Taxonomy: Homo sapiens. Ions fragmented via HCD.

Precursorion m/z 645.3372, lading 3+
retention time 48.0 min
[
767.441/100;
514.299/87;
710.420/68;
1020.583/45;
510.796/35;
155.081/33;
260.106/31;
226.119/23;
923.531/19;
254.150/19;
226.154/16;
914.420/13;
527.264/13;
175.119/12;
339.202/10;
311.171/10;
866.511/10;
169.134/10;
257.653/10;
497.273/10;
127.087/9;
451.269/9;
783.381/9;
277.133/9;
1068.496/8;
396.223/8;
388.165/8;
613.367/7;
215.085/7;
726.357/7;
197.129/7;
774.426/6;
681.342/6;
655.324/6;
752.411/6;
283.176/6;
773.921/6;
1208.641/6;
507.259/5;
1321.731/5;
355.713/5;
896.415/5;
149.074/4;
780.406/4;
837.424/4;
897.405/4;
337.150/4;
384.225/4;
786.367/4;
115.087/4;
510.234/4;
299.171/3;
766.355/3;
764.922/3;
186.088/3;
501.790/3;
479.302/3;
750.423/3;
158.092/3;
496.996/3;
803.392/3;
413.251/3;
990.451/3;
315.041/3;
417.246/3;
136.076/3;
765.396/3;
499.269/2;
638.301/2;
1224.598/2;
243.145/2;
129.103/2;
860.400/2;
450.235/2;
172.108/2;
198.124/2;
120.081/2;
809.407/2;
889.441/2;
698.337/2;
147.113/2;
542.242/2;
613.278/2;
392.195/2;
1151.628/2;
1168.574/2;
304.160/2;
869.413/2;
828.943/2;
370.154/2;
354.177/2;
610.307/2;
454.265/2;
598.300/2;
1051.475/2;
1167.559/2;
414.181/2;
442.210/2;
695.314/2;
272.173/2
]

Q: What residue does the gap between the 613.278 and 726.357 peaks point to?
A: Here the gap is 113.079, a match for leucine or isoleucine (L/I) with its residue mass of 113.084.

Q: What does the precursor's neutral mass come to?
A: The m/z less the proton mass (1.00728), all multiplied by 3, is 1932.990 Da.

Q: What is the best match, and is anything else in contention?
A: GAMQPQLGMPGVGPVPLER
How sure: near certain

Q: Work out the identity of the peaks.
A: y1 175.119 | y2 304.160 | y3 417.246 | y4 514.299 | y4²⁺ 257.653 | y5 613.367 | y6 710.420 | y6²⁺ 355.713 | y7 767.441 | y7²⁺ 384.225 | y8 866.511 | y9 923.531 | y10 1020.583 | y10²⁺ 510.796 | y11 1151.628 | y12 1208.641 | y13 1321.731 | y15²⁺ 773.921 | b3 260.106 | b4 388.165 | b6 613.278 | b7 726.357 | b8 783.381 | b9 914.420 | b11 1068.496 | b12 1167.559 | y1-NH3 158.092 | y4-NH3 497.273 | y10-H2O²⁺ 501.790 | y15-H2O²⁺ 764.922 | y16-H2O²⁺ 828.943 | b4-H2O 370.154 | b8-NH3 766.355 | b9-H2O 896.415 | b11-NH3 1051.475 | internal-PG-CO 127.087 | internal-PG 155.081 | internal-PV-CO 169.134 | internal-PV 197.129 | internal-QP-CO 198.124 | internal-QP 226.119 | internal-PGV 254.150 | internal-QLG 299.171 | internal-PGVG 311.171 | internal-PQL 339.202 | internal-QPQ 354.177 | internal-PQLG 396.223 | internal-PQLGM 527.264 | y15²⁺ iso1 774.426

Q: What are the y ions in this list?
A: y1, y2, y3, y4, y5, y6, y7, y8, y9, y10, y11, y12, y13 and y15.

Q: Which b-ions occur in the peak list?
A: b3, b4, b6, b7, b8, b9, b11 and b12.

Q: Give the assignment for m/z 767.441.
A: The annotation at m/z 767.441 is y7, which stands for the last 7 residues (GPVPLER), charge 1+.